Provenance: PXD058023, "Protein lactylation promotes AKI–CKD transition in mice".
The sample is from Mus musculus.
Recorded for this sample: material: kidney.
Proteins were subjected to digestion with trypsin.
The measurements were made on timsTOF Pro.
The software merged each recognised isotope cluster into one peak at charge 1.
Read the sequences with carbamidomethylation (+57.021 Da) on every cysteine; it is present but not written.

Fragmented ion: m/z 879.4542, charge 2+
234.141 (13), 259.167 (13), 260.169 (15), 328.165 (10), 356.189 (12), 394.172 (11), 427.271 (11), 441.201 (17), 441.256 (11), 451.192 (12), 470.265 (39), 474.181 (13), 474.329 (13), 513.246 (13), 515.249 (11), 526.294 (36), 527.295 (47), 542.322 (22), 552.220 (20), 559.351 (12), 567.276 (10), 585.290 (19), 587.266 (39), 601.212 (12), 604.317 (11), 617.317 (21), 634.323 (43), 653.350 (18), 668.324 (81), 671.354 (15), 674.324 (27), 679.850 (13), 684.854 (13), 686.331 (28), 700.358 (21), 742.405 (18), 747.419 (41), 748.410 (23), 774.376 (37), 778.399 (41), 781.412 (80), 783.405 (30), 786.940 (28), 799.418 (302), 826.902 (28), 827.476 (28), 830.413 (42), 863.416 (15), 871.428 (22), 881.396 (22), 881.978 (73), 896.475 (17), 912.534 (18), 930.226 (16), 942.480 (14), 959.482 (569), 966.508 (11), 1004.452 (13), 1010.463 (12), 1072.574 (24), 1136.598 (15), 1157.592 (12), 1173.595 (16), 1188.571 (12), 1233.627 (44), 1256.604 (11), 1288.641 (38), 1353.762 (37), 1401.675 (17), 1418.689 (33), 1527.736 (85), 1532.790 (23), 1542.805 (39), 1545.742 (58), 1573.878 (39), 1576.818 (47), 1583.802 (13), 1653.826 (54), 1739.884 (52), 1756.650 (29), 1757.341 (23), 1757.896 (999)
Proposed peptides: {"VLQEDTLPDLHTK(+86.04)Y": "very likely"}
Molecular formula: C79H124N18O27 | Explained intensity: 63% | Cleavages seen: 8 of 13 | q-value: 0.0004 | Protein match: Basigin (Bsg, P18572) | Location: 177-190 | Neutral mass: 1756.894 Da | Specificity: one end was not made by the enzyme | Stretches of unproven order: V1-L2, Q3-E4, D9-L10, H11-K13
Peak assignments:
470.27,b4
474.18,int(QEDT)
567.28,b5-H2O
585.29,b5
634.32,y4
668.32,b6-H2O
686.33,b6
781.41,b7-H2O
799.42,b7
896.48,b8
959.48,y7
1072.57,y8
1173.60,y9
1288.64,y10
1527.74,y12-H2O
1545.74,y12
1576.82,b13
1757.90,precursor